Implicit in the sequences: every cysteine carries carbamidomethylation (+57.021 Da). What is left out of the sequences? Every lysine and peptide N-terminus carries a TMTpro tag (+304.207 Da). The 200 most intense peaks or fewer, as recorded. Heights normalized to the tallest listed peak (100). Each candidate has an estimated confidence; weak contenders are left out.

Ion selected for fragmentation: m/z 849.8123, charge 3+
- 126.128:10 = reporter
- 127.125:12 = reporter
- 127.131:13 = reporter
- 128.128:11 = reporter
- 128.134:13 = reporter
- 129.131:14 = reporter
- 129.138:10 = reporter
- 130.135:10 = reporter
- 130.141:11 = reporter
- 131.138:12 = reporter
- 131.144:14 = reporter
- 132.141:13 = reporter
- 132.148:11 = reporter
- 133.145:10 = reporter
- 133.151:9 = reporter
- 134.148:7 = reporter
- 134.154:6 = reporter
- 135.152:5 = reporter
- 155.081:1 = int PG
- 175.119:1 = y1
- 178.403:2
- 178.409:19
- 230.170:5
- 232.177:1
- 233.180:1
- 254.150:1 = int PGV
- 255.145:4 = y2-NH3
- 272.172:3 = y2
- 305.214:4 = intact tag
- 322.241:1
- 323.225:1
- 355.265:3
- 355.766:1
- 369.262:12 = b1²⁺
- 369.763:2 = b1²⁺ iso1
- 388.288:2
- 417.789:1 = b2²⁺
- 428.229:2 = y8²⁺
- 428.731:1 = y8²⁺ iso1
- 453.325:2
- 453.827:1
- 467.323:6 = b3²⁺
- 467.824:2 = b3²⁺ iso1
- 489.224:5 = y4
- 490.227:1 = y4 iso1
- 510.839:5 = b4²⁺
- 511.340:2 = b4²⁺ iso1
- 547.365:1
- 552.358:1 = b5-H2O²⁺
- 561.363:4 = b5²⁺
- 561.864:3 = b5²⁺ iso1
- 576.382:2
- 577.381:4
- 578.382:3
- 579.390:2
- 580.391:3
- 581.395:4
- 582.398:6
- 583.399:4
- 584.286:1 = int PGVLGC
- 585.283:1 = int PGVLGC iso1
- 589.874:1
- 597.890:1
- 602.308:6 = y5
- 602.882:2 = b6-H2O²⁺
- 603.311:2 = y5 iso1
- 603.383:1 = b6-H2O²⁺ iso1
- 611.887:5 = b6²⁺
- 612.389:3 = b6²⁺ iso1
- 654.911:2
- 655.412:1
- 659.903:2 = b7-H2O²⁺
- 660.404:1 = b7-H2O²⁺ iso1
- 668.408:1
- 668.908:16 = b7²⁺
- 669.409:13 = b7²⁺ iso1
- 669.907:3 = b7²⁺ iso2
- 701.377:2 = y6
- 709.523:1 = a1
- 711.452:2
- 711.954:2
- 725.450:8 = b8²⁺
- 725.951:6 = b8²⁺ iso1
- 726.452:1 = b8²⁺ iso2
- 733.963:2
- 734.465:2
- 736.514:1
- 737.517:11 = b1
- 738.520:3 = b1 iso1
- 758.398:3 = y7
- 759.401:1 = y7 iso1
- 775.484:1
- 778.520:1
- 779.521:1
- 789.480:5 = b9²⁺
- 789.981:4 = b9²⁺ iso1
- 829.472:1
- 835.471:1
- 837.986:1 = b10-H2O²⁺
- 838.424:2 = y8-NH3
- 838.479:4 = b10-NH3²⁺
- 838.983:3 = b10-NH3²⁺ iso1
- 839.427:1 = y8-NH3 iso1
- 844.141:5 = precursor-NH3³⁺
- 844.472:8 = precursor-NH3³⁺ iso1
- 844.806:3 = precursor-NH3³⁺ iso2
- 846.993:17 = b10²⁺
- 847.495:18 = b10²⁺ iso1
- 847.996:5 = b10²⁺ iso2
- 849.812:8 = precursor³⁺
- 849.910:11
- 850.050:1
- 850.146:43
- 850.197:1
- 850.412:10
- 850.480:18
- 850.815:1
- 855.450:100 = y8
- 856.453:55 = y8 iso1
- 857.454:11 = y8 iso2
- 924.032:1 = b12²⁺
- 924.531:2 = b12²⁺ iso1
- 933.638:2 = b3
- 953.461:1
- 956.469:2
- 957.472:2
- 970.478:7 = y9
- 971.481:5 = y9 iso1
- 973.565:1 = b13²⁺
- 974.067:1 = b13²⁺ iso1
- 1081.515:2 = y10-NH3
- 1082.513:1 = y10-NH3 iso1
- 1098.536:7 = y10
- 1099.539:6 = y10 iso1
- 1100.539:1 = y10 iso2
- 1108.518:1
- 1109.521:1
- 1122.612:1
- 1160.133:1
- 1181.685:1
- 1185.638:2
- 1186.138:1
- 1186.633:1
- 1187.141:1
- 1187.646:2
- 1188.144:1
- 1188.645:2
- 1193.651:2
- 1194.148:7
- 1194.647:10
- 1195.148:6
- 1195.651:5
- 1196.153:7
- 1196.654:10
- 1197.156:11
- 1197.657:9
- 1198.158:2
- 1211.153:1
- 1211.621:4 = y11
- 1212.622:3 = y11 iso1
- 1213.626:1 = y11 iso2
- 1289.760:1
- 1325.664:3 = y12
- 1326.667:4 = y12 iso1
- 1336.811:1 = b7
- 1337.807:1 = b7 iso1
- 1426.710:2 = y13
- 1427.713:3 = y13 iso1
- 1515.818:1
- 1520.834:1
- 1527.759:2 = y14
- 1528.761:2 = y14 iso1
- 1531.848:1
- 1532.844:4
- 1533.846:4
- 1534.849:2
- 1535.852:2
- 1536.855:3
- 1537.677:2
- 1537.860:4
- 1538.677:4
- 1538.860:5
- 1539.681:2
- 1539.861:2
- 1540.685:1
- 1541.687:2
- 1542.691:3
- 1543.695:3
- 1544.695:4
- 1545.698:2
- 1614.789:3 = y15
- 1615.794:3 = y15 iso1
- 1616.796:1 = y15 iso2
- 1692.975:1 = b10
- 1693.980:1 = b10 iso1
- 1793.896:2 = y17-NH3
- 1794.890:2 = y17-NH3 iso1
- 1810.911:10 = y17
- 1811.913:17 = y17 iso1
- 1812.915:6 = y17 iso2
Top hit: KPVSTTNLQDPGVLGCPR (near certain)
Precursor mass error: +0.6 ppm
Share of listed intensity explained: 69%
Backbone bonds with an ion: 16 of 17
Measured neutral mass: 2546.415 Da
Residues whose order the peaks leave open: G15-C16

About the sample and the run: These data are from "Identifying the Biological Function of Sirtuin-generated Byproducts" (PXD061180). The sample material stems from Homo sapiens. The sample: strain: HCT116; material: cell lysate; extract: soluble fraction after 48-58 °C heat gradient; multiplexed treatments: water control, O-acetyl-ADP-ribose, ADP-ribose, nicotinamide, NAD, AMP (1 mM each). Cleavage enzyme: trypsin. Acquired on Orbitrap Fusion Lumos with HCD.